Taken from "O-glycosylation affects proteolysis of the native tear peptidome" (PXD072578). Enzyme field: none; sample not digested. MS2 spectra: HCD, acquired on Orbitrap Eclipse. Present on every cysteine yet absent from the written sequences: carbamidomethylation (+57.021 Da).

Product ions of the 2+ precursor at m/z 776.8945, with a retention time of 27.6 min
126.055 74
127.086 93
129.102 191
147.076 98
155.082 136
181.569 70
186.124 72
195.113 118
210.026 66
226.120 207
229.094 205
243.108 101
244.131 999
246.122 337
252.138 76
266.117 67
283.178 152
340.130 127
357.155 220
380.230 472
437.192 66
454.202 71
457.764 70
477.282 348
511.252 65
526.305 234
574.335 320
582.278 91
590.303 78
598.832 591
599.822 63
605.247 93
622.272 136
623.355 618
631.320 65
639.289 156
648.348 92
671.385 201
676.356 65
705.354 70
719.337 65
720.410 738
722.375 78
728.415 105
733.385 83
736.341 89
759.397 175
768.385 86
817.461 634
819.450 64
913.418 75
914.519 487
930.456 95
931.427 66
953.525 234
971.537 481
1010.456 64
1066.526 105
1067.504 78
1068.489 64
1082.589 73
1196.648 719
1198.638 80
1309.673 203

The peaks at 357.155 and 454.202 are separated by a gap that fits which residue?
A gap of 97.047 fits proline (P), residue mass 97.053.

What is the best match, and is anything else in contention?
GGNQPQGPPPPPGKPQ
P(correct): 99%

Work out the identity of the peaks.
  127.086 int. GP-CO
  147.076 y1
  155.082 int. GP
  186.124 int. GK
  195.113 int. PP
  226.120 y2-H2O
  229.094 b3
  243.108 int. NQ
  244.131 y2
  252.138 int. GPP
  283.178 int. PGK
  340.130 b4-NH3
  357.155 b4
  380.230 int. PPGK
  454.202 b5
  457.764 y9^2
  477.282 int. PPPGK
  526.305 y5
  574.335 int. PPPPGK
  598.832 y12^2
  623.355 y6
  639.289 b7
  720.410 y7
  736.341 b8
  768.385 precursor-NH3^2
  817.461 y8
  913.418 b10-NH3
  914.519 y9
  930.456 b10
  971.537 y10
  1196.648 y12
  1309.673 b14

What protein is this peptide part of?
Basic salivary proline-rich protein 2 (PRB2, P02812), residues 64 to 79; it is shared, with other genes numbering 1.

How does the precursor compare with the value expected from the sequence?
Calculation gives m/z 776.8970, hence an error of -3.2 ppm.

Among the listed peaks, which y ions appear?
y1, y2, y5, y6, y7, y8, y9, y10 and y12.

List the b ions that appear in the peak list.
b3, b4, b5, b7, b8, b10 and b14.